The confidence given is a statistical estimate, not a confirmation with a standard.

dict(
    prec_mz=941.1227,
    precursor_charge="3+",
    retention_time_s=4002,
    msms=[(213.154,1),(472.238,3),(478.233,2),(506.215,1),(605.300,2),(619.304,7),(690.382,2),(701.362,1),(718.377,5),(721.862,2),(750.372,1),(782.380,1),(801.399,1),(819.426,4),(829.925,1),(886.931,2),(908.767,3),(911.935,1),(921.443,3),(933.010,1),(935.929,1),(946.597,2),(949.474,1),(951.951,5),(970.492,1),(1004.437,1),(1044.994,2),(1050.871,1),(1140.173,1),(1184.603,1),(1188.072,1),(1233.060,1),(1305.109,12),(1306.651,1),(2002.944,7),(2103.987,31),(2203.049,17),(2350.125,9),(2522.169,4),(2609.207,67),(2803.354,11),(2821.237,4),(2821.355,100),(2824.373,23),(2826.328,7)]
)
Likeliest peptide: VISGDFVTTEDGTGIVHTAPTFGADDAK (0.90)
Mods: none
Calculated mass: 2820.3454 Da
Precursor mass error: +0.3 ppm
Share of listed intensity explained: 78%
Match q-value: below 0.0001
Protein: Isoleucine--tRNA ligase (ileS, A5FM29)
Order taken from the database: V1-I2, T9-E10, D11-T13, I15-A19, P20-K28
Ions assigned: 472.238 b5 | 619.304 b6 | 690.382 a7 | 718.377 b7 | 721.862 y14^2 | 750.372 y15^2 | 801.399 b8-H2O | 819.426 b8 | 886.931 y18^2 | 921.443 y9 | 1233.060 y24^2 | 1305.109 y26^2 | 2002.944 y20 | 2103.987 y21 | 2203.049 y22 | 2350.125 y23 | 2522.169 y25 | 2609.207 y26 | 2821.355 prec

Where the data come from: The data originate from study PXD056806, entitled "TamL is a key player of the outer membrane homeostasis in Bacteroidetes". The sample was taken from Flavobacterium johnsoniae. The sample: medium: CYE medium. The proteins were cleaved with trypsin. The data come from timsTOF Pro.